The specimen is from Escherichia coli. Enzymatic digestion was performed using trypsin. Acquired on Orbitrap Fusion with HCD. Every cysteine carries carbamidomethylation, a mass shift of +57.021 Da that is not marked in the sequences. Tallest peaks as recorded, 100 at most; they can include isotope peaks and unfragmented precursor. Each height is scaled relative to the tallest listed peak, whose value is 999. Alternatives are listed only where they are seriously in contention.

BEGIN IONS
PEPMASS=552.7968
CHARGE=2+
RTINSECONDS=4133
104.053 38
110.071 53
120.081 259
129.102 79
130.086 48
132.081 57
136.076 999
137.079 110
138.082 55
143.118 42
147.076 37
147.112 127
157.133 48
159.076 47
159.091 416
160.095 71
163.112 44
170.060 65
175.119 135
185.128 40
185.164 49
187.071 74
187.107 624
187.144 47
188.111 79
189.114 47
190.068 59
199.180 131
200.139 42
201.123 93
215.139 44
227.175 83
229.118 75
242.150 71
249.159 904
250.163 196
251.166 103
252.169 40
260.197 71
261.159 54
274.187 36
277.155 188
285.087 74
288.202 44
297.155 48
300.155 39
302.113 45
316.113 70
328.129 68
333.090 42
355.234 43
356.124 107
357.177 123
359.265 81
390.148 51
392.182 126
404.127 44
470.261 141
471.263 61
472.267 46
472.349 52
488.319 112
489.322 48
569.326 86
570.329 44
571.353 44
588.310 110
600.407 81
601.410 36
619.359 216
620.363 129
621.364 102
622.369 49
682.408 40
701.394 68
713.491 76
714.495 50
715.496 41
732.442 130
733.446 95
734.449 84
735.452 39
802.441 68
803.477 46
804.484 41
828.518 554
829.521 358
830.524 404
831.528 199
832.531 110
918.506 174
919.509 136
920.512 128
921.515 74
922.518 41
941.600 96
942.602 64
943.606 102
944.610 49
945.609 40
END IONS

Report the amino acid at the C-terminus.
R (arginine).

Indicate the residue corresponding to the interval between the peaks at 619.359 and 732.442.
It works out to 113.083, which fits leucine or isoleucine (L/I) (residue mass 113.084).

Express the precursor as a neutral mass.
Neutral mass = 2 × (m/z − 1.00728) = 1103.579 Da.

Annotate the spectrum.
175.12: y1 +R, 288.20: y2 +L, 488.32: y4 +TV, 619.36: y5 +M, 732.44: y6 +I, 803.48: y7 +A, 918.51: y8 +N[+0.9840], 302.11: b2 +WN[+0.9840], 285.09: b2-NH3, 356.12: b3-NH3, 104.05: imm(M), 159.09: imm(W), 160.10: imm(W) 13C, 489.32: y4 13C, 620.36: y5 13C, 621.36: y5 13C2, 622.37: y5 13C3, 733.45: y6 13C, 734.45: y6 13C2, 735.45: y6 13C3, 804.48: y7 13C, 919.51: y8 13C, 920.51: y8 13C2, 921.52: y8 13C3

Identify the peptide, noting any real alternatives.
WN[+0.9840]AIMTVLR [confident]

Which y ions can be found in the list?
y1, y2, y4, y5, y6, y7 and y8.

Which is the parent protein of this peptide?
Pyruvate dehydrogenase E1 component (aceE, P0AFG9), residues 88 to 96.

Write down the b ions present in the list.
b2.

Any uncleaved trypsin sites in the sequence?
No missed sites.